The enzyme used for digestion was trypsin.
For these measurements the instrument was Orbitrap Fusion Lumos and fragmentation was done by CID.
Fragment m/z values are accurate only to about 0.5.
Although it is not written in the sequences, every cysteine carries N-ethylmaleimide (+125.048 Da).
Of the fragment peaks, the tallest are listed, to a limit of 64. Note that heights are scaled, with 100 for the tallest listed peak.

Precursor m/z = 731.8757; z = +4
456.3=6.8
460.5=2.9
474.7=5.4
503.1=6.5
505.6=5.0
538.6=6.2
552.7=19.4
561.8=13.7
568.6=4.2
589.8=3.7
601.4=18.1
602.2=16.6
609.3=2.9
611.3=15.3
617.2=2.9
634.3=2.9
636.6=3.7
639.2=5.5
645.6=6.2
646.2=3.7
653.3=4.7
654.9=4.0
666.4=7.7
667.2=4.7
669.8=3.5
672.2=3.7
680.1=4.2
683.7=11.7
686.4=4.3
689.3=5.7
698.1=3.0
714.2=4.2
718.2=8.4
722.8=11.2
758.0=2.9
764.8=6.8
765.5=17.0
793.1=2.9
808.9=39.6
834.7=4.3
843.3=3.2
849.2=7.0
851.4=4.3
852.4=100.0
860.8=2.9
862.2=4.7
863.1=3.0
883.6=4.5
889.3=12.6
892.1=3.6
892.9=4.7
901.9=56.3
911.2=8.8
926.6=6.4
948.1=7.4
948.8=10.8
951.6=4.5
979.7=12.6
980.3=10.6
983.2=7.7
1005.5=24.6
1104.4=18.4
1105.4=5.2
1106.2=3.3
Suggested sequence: EELERPLVGVVSSYNEIVPGHMNLDK
Estimated confidence: secure
Formula: C128H206N34O42S | Matched intensity: 46% | Bond coverage: 6 of 25 | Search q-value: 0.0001 | Order not shown by the fragments: E1-V8, Y14-V18, P19-K26
Ions assigned: 561.8: b10++; 611.3: b11++; 765.5: y13++; 808.9: y14++ or y22+++; 852.4: y15++; 901.9: y16++ or b16++; 911.2: y8+; 951.6: y17++; 980.3: y18++; 1005.5: b9-H2O+